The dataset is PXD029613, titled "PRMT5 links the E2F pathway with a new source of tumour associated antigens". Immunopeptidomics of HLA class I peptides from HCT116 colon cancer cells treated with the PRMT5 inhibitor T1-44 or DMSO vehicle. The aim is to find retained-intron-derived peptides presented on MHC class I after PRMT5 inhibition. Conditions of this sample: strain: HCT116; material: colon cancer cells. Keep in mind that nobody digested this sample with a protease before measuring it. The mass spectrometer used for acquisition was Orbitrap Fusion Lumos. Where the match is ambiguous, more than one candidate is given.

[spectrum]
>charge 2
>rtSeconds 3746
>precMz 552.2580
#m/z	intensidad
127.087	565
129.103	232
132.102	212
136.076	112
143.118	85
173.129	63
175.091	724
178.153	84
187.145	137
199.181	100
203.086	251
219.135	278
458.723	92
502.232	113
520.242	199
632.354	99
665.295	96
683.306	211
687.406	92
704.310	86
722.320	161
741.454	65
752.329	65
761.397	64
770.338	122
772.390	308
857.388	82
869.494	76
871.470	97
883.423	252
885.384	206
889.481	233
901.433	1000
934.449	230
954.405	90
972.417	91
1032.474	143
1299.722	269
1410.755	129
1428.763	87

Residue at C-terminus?
L/I, leucine or isoleucine.

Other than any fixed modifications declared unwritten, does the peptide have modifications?
Negative.

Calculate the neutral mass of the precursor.
M = (m/z − 1.00728) × 2 = 1102.501 Da.

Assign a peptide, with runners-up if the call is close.
AMEDKFYSL (confidence 99%)

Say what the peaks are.
132.102 -> y1, 136.076 -> imm. Y, 175.091 -> a2, 203.086 -> b2, 219.135 -> y2, 520.242 -> internal-EDKF, 704.310 -> b6-H2O, 722.320 -> b6, 772.390 -> y6, 857.388 -> a7, 883.423 -> y7-H2O, 885.384 -> b7, 901.433 -> y7, 954.405 -> b8-H2O, 972.417 -> b8, 1032.474 -> y8